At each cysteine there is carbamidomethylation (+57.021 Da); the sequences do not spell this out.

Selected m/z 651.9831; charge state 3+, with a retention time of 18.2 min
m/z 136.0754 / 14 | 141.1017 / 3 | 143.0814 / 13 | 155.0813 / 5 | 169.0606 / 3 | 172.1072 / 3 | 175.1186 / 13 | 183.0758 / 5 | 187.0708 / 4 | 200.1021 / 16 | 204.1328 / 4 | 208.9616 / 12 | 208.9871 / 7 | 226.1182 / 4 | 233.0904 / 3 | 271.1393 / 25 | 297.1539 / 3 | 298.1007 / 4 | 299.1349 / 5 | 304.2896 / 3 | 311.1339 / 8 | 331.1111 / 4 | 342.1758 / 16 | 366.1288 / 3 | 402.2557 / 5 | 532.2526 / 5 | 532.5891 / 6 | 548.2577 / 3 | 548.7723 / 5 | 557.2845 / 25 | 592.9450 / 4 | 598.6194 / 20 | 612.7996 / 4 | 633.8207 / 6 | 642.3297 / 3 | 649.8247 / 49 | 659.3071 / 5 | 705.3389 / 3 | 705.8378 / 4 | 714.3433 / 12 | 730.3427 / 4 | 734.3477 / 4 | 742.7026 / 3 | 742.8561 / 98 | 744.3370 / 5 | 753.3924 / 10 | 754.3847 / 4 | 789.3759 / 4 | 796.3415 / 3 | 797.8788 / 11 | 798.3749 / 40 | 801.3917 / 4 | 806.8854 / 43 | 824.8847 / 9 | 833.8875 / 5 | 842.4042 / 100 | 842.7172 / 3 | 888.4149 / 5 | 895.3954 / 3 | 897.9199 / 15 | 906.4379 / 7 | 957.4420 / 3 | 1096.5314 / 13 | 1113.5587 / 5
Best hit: AAQAQGEGQPQVEEEARR
Confidence in the match: 99%
Molecular formula: C78H128N28O31; Theoretical neutral mass: 1952.9300 Da; Precursor error: -1.3 ppm; Matched intensity: 75%; Bonds covered: 10 of 17; Protein: HEAT repeat-containing protein (TGGT1_229180, S7V226); Measured neutral mass: 1952.927 Da; Order not fixed by the main ion series: G8-Q9, P10-V12, A16-R17
Labelled peaks: 143.0814 = b2, 169.0606 = int(GE-H2O), 172.1072 = int(AQ-CO), 175.1186 = y1, 187.0708 = int(GE), 200.1021 = int(AQ), 226.1182 = int(QP), 271.1393 = b3, 342.1758 = b4, 402.2557 = y3, 548.7723 = y9-NH3++, 557.2845 = y9++, 612.7996 = y10-NH3++, 642.3297 = y5-H2O, 649.8247 = y11++, 705.3389 = y12-H2O++, 705.8378 = y12-NH3++, 714.3433 = y12++, 734.3477 = y13-NH3++, 742.8561 = y13++, 789.3759 = y6, 797.8788 = y14-H2O++, 798.3749 = y14-NH3++, 806.8854 = y14++, 833.8875 = y15-NH3++, 842.4042 = y15++, 897.9199 = y16-NH3++, 906.4379 = y16++, 1096.5314 = y9-NH3, 1113.5587 = y9

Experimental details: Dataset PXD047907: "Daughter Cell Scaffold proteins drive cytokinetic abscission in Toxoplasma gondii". The sample was sourced from Toxoplasma gondii GT1. The sample: material: tachyzoites. Enzyme used for proteolysis: trypsin. Instrument used: Q Exactive.